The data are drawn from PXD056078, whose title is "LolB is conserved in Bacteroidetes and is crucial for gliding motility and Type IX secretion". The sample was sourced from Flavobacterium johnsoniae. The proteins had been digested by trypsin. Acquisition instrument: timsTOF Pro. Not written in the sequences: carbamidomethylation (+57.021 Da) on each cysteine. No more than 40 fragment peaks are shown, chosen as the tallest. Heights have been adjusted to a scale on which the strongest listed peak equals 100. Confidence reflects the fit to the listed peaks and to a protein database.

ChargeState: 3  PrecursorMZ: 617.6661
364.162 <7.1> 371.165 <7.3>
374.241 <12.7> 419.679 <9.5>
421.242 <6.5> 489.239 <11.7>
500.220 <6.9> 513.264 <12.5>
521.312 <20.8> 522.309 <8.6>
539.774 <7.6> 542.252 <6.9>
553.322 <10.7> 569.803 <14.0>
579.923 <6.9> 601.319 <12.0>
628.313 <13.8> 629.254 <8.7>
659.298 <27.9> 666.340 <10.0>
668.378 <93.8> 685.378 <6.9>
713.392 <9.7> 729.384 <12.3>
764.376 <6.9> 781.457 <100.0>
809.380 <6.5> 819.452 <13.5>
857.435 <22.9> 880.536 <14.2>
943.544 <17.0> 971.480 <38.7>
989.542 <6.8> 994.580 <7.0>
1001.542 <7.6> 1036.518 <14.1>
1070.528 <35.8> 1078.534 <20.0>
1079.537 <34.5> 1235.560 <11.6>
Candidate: TKLEEQQNVLFFNIK
Match probability: 90%
Runners-up: none found
Formula: C85H135N21O25; Calculated monoisotopic mass: 1849.9938 Da; Precursor mass error: -9.4 ppm; Explained intensity: 54%; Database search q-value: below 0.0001; Protein: Magnesium transport protein CorA (corA, A0A1M5M5I4); Residues: 98-112; Species: Flavobacterium johnsoniae; Neutral mass: 1849.976 Da
Fragment matches:
371.165	internal QQN
374.241	y3
521.312	y4
601.319	b5
668.378	y5
729.384	b6
781.457	y6
857.435	b7
880.536	y7
971.480	b8
994.580	y8
1070.528	b9